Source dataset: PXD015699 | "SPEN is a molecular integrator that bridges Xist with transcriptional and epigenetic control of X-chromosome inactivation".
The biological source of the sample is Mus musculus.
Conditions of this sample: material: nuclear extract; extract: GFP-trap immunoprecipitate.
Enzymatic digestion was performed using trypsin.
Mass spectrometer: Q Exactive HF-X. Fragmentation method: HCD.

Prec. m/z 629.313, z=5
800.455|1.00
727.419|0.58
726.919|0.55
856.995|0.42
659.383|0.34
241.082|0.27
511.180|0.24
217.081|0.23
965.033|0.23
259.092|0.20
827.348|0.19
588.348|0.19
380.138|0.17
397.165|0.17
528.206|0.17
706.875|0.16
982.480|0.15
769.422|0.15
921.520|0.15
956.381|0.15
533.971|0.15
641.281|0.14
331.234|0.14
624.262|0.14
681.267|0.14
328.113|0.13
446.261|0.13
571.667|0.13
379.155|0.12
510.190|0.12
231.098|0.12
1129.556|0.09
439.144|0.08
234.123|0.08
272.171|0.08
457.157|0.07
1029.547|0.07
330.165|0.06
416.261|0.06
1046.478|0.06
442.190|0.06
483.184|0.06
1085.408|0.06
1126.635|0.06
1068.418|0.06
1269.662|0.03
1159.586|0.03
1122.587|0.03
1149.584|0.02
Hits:
1) QMHMIGEEEESEIFGLRFPLSHVDALK: 99%
Calculated mass: 3141.5263 Da
Matched intensity: 73%
Bond coverage: 13 of 26
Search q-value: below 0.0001
Taxon: Mus musculus
Order not shown by the fragments: Q1-H3, I5-E7, G15-R17, F18-L20, S21-V23, A25-K27
Peak identities:
800.455|1.00 [y14²⁺]
727.419|0.58 [y13²⁺ isotope]
726.919|0.55 [y13²⁺]
856.995|0.42 [y15²⁺]
659.383|0.34 [n/a]
241.082|0.27 [int EE-H2O]
511.180|0.24 [b4-NH3]
217.081|0.23 [int ES]
965.033|0.23 [y17²⁺]
259.092|0.20 [int EE]
827.348|0.19 [b7]
588.348|0.19 [n/a]
380.138|0.17 [b3-NH3]
397.165|0.17 [b3]
528.206|0.17 [b4]
706.875|0.16 [n/a]
982.480|0.15 [n/a]
769.422|0.15 [y7]
921.520|0.15 [y16²⁺]
956.381|0.15 [n/a]
533.971|0.15 [y14³⁺]
641.281|0.14 [n/a]
331.234|0.14 [y3]
624.262|0.14 [b5-NH3]
681.267|0.14 [n/a]
328.113|0.13 [n/a]
446.261|0.13 [y4]
571.667|0.13 [y15³⁺]
379.155|0.12 [b3-H2O]
510.190|0.12 [b4-H2O]
231.098|0.12 [int EE-CO]
1129.556|0.09 [n/a]
439.144|0.08 [n/a]
234.123|0.08 [n/a]
272.171|0.08 [n/a]
457.157|0.07 [n/a]
1029.547|0.07 [y18²⁺]
330.165|0.06 [int SEI]
416.261|0.06 [n/a]
1046.478|0.06 [n/a]
442.190|0.06 [n/a]
483.184|0.06 [n/a]
1085.408|0.06 [n/a]
1126.635|0.06 [y10]
1068.418|0.06 [b9-NH3]
1269.662|0.03 [n/a]
1159.586|0.03 [n/a]
1122.587|0.03 [n/a]
1149.584|0.02 [y20-H2O²⁺]
Apparently also in the isolation window: VLAEQPSAADFVAATLQR, charge 3, m/z 629.67; its peaks: 416.26: y3, 588.35: y5, 659.38: y6, 982.48: b10, 1129.56: b11